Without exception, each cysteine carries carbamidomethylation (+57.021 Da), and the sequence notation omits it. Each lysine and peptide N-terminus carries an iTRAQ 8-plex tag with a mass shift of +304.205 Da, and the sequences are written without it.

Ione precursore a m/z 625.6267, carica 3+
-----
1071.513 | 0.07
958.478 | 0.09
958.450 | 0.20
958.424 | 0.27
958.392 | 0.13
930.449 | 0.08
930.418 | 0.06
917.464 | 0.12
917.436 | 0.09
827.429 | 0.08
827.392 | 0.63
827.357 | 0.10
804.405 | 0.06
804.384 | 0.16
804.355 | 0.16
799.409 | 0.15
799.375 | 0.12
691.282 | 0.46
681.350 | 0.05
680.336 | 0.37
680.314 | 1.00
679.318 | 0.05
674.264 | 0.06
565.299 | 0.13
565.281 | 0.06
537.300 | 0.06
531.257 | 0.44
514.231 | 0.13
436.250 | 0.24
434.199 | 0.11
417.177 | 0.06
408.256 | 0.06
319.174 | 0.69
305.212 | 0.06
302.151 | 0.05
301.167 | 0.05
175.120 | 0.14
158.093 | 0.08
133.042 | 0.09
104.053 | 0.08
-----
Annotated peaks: Imm-M 104.053, Imm-C(cam) 133.042, y1-NH3 158.093, y1 175.120, y3-H2O 301.167, y3-NH3 302.151, tag ion 305.212, y3 319.174, a1 408.256, y4-NH3 417.177, y4 434.199, b1 436.250, y5-NH3 514.231, y5 531.257, a2 537.300, b2 565.299, y6-NH3 674.264, b3 680.314, y6 691.282, y7 804.355, b4 827.392, y8 917.464, b5 958.424, b6 1071.513
Matches:
1. MEDFMLLCPDGSR, 99%
Modifications: only the fixed ones
Mass error: -5.1 ppm
Bonds covered: 11 of 12
From protein: Serotransferrin (TF, A0ABI7XZV6)
Species: Felis catus

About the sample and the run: The sample was obtained from Felis catus. Digest: trypsin. Instrument for these spectra: TripleTOF 5600.